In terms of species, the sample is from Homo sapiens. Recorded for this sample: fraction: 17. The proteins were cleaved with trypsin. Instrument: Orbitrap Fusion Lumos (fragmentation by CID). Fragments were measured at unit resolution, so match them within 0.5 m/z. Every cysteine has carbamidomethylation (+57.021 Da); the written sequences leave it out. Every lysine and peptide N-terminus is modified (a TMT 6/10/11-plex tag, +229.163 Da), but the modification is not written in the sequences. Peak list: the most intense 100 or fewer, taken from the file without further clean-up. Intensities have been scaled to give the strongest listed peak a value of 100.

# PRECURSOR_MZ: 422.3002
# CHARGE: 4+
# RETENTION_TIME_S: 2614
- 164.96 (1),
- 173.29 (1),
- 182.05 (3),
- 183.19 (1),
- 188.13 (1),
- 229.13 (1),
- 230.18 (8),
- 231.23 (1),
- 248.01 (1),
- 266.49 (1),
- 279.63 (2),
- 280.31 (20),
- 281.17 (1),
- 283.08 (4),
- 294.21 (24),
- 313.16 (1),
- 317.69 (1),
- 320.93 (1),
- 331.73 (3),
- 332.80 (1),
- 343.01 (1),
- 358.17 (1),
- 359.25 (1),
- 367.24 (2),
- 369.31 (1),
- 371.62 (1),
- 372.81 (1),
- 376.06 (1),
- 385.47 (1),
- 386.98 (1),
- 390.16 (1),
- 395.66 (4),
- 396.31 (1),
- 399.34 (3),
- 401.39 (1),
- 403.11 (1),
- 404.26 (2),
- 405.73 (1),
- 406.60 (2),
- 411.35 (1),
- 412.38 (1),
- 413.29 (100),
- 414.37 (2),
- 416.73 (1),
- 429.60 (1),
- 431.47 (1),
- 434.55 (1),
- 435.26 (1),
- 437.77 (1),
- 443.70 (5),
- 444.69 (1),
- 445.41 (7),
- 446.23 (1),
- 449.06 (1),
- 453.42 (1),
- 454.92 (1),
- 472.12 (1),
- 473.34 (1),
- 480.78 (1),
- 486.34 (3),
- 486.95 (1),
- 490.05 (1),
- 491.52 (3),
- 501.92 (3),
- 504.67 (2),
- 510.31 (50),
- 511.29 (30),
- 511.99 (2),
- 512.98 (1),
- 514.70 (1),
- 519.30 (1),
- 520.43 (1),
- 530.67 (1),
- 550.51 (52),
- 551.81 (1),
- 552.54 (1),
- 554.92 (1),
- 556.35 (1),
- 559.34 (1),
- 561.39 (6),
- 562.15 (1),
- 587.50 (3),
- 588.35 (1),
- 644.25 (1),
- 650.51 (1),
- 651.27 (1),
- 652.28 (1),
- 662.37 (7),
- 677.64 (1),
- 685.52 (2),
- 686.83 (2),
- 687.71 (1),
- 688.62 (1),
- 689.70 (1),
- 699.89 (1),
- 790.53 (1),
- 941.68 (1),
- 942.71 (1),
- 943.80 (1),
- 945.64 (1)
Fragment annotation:
ion	m/z
y_4^2	445.41
y_5^2	501.92
y_6^2	550.51
b_1	587.50
b_1^2	294.21
b_3^2	399.34
b_1 isotope	588.35
Ranking:
#1 KPLVGKK	almost certain
PTMs: only the fixed ones | Molecular formula: C68[13C]16H148N14[15N]4O16 | Calculated monoisotopic mass: 1685.1739 Da | Precursor mass error: -1.3 ppm | Order not fixed by the main ion series: V4-K7